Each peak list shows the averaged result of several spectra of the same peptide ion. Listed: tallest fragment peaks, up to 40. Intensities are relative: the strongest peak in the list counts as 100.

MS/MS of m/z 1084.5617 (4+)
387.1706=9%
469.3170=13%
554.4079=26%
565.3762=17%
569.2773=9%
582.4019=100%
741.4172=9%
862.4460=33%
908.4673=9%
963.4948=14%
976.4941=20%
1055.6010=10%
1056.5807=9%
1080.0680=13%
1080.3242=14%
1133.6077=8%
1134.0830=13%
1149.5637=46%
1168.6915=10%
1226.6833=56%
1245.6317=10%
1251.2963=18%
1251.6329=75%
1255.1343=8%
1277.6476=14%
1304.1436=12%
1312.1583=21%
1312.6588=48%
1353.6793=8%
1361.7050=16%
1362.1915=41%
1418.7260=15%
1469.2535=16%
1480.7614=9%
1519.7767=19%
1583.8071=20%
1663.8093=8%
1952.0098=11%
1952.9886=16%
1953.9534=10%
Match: KLNLIPSMASIQ(+0.98)TTLVN(+0.98)NEVSKPLFDMAKGETPFEINSR
Confidence: 55%
Runners-up: KLN(+0.98)LIPSMASIQTTLVN(+0.98)NEVSKPLFDMAKGETPFEINSR (confidence 15%); KLNLIPSMASIQ(+0.98)TTLVNN(+0.98)EVSKPLFDMAKGETPFEINSR (confidence 10%); KLNLIPSMASIQTTLVN(+0.98)N(+0.98)EVSKPLFDMAKGETPFEINSR (confidence 5%)
Protein match: Protein YdgA (ydgA, P77804)
Residues: 108-146
Species: Escherichia coli
Annotated peaks for the leading candidate: 387.1706 int(PSMA) | 469.3170 b(4) | 554.4079 a(5) | 565.3762 b(5)-NH3 | 582.4019 b(5) | 741.4172 b(14)-H2O(2+) | 862.4460 y(7) | 908.4673 y(24)(3+) | 963.4948 y(8) | 976.4941 y(17)(2+) | 1055.6010 b(10) | 1080.0680 p-H2O(4+) | 1080.3242 p-NH3(4+) | 1133.6077 y(20)(2+) | 1149.5637 y(10) | 1168.6915 b(11) | 1255.1343 y(22)(2+) | 1277.6476 y(11) | 1304.1436 y(23)-NH3(2+) | 1312.6588 y(23)(2+) | 1353.6793 y(24)-NH3(2+) | 1362.1915 y(24)(2+) | 1418.7260 y(25)(2+) | 1469.2535 y(26)(2+) | 1519.7767 y(27)(2+) | 1952.0098 y(17) | 1952.9886 y(17) M+1

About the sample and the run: Origin (species): Escherichia coli. The technique used to fragment the peptides was HCD.